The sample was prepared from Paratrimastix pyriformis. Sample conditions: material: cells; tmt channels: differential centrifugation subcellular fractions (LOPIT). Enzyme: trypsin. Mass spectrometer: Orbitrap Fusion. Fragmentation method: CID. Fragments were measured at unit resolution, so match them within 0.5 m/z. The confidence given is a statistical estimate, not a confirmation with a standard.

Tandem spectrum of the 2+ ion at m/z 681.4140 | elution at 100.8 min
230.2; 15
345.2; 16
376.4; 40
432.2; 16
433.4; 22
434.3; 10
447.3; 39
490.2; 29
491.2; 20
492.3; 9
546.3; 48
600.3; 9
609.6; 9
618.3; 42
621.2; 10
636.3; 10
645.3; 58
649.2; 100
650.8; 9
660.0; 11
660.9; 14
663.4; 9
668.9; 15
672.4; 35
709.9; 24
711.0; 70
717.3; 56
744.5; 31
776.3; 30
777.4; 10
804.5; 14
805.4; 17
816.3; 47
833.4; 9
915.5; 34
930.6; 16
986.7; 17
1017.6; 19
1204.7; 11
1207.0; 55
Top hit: (tmt)-DSWVVVAK(tmt) [0.99]
Protein match: Phthiocerol synthesis polyketide synthase type I PpsE (PAPYR_3712, A0ABQ8ULC0)
Protein positions: 1545-1552
Stretches of unproven order: none
Peaks accounted for:
230.2; 15 none
345.2; 16 b1
376.4; 40 y1
432.2; 16 b2
433.4; 22 none
434.3; 10 none
447.3; 39 y2
490.2; 29 none
491.2; 20 none
492.3; 9 none
546.3; 48 y3
600.3; 9 b3-H2O
609.6; 9 none
618.3; 42 b3
621.2; 10 none
636.3; 10 none
645.3; 58 y4
649.2; 100 none
650.8; 9 none
660.0; 11 none
660.9; 14 none
663.4; 9 none
668.9; 15 none
672.4; 35 precursor-H2O²⁺
709.9; 24 none
711.0; 70 none
717.3; 56 b4
744.5; 31 y5
776.3; 30 none
777.4; 10 none
804.5; 14 none
805.4; 17 none
816.3; 47 b5
833.4; 9 none
915.5; 34 b6
930.6; 16 y6
986.7; 17 none
1017.6; 19 y7
1204.7; 11 none
1207.0; 55 none